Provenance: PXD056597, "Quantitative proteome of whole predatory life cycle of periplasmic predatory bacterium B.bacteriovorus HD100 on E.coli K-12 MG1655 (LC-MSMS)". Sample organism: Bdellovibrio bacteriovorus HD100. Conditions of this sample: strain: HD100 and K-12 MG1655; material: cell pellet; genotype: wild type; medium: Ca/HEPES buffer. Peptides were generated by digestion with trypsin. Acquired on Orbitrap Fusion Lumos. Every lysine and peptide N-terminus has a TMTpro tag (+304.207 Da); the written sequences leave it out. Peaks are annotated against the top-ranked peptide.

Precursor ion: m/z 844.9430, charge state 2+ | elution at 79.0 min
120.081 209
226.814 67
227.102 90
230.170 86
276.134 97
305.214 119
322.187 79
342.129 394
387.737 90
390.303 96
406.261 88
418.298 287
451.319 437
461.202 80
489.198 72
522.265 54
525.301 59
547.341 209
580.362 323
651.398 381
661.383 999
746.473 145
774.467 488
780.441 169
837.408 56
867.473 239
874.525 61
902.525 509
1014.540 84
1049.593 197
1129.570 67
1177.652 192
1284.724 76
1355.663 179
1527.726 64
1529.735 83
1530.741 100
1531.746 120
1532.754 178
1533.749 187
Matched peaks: 322.187: y2 +FR | 522.265: y4 +AE | 837.408: y7 +SVE | 525.301: b2 +GY | 120.081: Imm-F | 305.214: whole tag
Hits:
  GYVVESVEAEFR (confidence 90%)
Mass error: -1.6 ppm; Cleavages seen: 4 of 11; Taxon: Bdellovibrio bacteriovorus; Observed mass: 1687.871 Da
Likely also present: IENIQFQPEDFSEAEK/3 at m/z 844.77, with 451.319: y1 | 547.341: b2 | 580.362: y2 | 651.398: y3 | 661.383: b3 | 774.467: b4 | 780.441: y4 | 867.473: y5 | 902.525: b5 | 1014.540: y6 | 1049.593: b6 | 1129.570: y7 | 1177.652: b7 | 1355.663: y9